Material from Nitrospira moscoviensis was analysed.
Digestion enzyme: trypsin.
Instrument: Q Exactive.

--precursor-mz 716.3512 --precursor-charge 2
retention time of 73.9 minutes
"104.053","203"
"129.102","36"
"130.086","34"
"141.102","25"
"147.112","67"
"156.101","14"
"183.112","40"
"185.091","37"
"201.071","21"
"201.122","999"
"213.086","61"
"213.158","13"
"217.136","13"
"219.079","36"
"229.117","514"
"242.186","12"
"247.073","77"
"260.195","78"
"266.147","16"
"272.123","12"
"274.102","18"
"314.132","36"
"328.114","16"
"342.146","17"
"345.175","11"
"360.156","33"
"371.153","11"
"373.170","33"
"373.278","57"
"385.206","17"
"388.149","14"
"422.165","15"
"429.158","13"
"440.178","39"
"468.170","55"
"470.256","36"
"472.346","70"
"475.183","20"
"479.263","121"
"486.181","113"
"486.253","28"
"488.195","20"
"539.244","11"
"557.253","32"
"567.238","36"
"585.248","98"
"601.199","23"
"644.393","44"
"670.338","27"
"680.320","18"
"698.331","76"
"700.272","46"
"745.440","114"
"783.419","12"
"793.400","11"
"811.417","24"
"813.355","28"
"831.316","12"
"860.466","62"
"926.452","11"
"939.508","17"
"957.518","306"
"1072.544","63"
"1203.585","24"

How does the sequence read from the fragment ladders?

In neutral form, the 2+ precursor at m/z 716.3512 has a mass of 1430.688 Da.

y series, reading in from the C-terminus, initial value water plus a proton (19.018):
y1 147.112: +128.094 = K
y2 260.195: +113.083 = L/I
y3 373.278: +113.083 = L/I
y4 472.346: +99.068 = V
y6 644.393: +172.047 = a gap consistent with D + G
y7 745.440: +101.047 = T
y8 860.466: +115.026 = D
y9 957.518: +97.052 = P
y10 1072.544: +115.026 = D
y11 1203.585: +131.041 = M
Delta (MH+ - last y): 228.11 = a gap consistent with D + L/I, or E + V, or M + P

Stepping through the b ions from the N-terminus, beginning from a proton (1.007):
b2 229.117: +228.110 = a gap consistent with D + L/I, or E + V, or M + P
b3 360.156: +131.039 = M
b4 475.183: +115.027 = D

Reading, N- to C-terminus: {228.110}MDPDT{172.047}VLLK (unresolved stretches are given as masses). Any L could be I.

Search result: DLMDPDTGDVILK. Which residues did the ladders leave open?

DL accounts for the 228.110 gap (calc. 228.111).
GD accounts for the 172.047 gap (calc. 172.048).
Peptide mass: 1430.696 Da (calculated).

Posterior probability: 99%
Labelled peaks:
201.122	a2
229.117	b2
957.518	y9
104.053	Imm-M
479.263	y9^2+
745.440	y7
486.181	int. PDTGD
585.248	int. PDTGDV
260.195	y2
247.073	int. MD
472.346	y4
147.112	y1
1072.544	y10
860.466	y8
213.086	int. DP
373.278	y3
644.393	y6
185.091	int. DP-CO
314.132	int. PDT
219.079	int. MD-CO
470.256	y9-H2O^2+
129.102	y1-H2O
130.086	y1-NH3
373.170	int. TGDV
360.156	b3
1203.585	y11
475.183	b4
274.102	int. DTG
385.206	int. GDVI
939.508	y9-H2O
342.146	b3-H2O
328.114	int. DPD
429.158	int. DPDT
213.158	int. VI
272.123	int. GDV
242.186	y2-H2O
371.153	int. PDTG